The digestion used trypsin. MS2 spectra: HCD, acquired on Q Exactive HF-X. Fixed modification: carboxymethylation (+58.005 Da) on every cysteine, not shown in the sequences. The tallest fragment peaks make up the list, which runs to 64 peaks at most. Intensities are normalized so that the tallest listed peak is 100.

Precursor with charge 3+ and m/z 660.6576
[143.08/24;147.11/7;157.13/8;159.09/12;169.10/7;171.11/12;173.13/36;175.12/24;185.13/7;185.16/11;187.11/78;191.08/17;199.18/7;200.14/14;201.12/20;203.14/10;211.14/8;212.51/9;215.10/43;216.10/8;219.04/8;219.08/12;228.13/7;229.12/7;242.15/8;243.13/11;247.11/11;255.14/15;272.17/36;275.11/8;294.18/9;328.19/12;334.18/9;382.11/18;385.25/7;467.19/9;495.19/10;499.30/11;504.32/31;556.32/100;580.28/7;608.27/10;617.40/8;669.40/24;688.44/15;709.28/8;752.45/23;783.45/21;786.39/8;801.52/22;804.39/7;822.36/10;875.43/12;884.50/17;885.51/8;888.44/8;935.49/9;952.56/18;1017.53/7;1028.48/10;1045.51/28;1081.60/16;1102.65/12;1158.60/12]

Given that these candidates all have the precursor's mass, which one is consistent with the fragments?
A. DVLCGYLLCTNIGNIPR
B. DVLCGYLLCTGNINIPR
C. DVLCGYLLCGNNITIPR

A, i.e. DVLCGYLLCTNIGNIPR.

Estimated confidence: high, 99%
Ion assignments:
m/z 175.12: y_1+
m/z 272.17: y_2+
m/z 385.25: y_3+
m/z 499.30: y_4+
m/z 556.32: y_5+
m/z 669.40: y_6+
m/z 783.45: y_7+
m/z 884.50: y_8+
m/z 1045.51: y_9+
m/z 1158.60: y_10+
m/z 215.10: b_2+
m/z 328.19: b_3+
m/z 709.28: b_6+
m/z 822.36: b_7+
m/z 255.14: y_2-NH3+
m/z 1028.48: y_9-NH3+
m/z 187.11: a_2+
m/z 171.11: IG internal
m/z 200.14: NI-CO internal
m/z 211.14: IP internal
m/z 216.10: TN internal
m/z 219.04: CG internal
m/z 228.13: NI internal
m/z 247.11: LC-CO internal
m/z 275.11: LC internal
m/z 334.18: GYL internal
m/z 382.11: CGY internal
m/z 495.19: LCGY internal